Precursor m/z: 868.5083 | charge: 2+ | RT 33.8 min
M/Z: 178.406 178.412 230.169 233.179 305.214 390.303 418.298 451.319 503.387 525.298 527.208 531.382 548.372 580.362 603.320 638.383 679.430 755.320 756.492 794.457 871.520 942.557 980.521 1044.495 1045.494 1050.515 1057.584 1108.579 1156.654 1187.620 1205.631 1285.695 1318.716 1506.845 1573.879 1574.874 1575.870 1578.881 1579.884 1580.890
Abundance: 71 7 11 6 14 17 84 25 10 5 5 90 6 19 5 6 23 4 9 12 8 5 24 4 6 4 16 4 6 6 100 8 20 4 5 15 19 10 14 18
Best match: [+304.2071]-LLPQGEDVEK[+304.2071] (confident, 99%)
Mods: a TMTpro tag on the N-terminus and a TMTpro tag on K10
Chemical formula: C65[13C]14H132N14[15N]4O24
Theoretical neutral mass: 1735.0013 Da
Share of listed intensity explained: 69%
Backbone bonds with an ion: 8 of 9
Taxon: Homo sapiens
Neutral mass: 1735.002 Da
What each peak is: 451.32 = y1 +K[+304.2071]; 580.36 = y2 +E; 679.43 = y3 +V; 794.46 = y4 +D; 980.52 = y6 +GE; 1108.58 = y7 +Q; 1205.63 = y8 +P; 603.32 = y8^2; 1318.72 = y9 +L; 418.30 = b1 +[+304.2071]-L; 531.38 = b2 +L; 756.49 = b4 +PQ; 942.56 = b6 +GE; 1057.58 = b7 +D; 1156.65 = b8 +V; 1285.70 = b9 +E; 1187.62 = y8-18; 390.30 = a1; 503.39 = a2; 527.21 = internal PQGED; 305.21 = whole tag

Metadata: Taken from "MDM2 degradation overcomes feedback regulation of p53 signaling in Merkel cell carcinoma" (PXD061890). This one is from Homo sapiens. Protease for the digest: trypsin. Instrument = Orbitrap Fusion Lumos; fragmentation = HCD.